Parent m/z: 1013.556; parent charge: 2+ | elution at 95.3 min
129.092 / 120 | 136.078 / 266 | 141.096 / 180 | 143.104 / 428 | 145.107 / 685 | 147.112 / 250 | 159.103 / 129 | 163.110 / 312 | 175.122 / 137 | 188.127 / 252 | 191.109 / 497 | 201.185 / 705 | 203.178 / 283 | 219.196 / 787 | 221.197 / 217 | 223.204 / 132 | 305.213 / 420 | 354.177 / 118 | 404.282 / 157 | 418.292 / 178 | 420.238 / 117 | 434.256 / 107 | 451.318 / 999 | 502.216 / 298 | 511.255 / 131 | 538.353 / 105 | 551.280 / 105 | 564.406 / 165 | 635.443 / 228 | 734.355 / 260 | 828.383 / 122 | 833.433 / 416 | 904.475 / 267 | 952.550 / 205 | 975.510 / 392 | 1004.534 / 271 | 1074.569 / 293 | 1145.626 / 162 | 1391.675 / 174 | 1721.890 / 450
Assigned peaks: {"451.318": "y1", "305.213": "whole tag", "833.433": "b5", "975.510": "b7", "1074.569": "b8", "904.475": "b6", "734.355": "b4", "635.443": "y3", "952.550": "y6", "1391.675": "b11", "564.406": "y2", "1145.626": "b9"}
Plausible peptides:
* [+304.2054]-GNEEVAAVAMDAIK[+304.2054], probability 99%
Modified residues: an iTRAQ 8-plex tag on the N-terminus and an iTRAQ 8-plex tag on K14; Calculated monoisotopic mass: 2025.1026 Da; Matched intensity: 35%; Precursor neutral mass: 2025.097 Da

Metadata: The study covers Lupinus albus and Lupinus mutabilis. The sample: material: embryonic axes; time: 96 h in vitro culture; medium: Heller medium. The enzyme used for digestion was trypsin. Spectra were acquired on Q Exactive.